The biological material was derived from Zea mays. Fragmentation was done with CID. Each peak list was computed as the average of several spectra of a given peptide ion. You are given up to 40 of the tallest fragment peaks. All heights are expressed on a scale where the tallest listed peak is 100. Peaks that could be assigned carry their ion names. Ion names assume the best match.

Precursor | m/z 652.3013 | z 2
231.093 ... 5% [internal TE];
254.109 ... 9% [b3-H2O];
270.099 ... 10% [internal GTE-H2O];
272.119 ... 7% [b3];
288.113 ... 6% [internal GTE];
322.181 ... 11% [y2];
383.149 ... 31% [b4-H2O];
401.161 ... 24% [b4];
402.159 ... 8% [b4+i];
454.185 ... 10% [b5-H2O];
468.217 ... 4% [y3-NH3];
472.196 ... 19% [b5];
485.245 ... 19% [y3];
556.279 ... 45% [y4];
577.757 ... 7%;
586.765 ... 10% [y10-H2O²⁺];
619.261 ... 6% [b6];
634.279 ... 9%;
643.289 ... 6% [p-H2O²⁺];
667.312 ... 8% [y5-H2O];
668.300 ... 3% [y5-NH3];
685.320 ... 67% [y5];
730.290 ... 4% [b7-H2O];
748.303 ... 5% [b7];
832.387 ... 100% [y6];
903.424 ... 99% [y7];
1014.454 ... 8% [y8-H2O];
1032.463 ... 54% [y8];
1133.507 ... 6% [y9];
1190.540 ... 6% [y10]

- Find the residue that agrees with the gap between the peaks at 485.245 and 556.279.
  It works out to 71.034, which fits alanine (A) (residue mass 71.037).

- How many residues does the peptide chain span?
  The peptide has 11 residues.

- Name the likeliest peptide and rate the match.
  [Acetyl]-AGTEAFEAYFR
Posterior probability: 99%
Competing matches: none

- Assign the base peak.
  m/z: 832.387 | Ion: y6 | Description: the last 6 residues (FEAYFR), charge 1+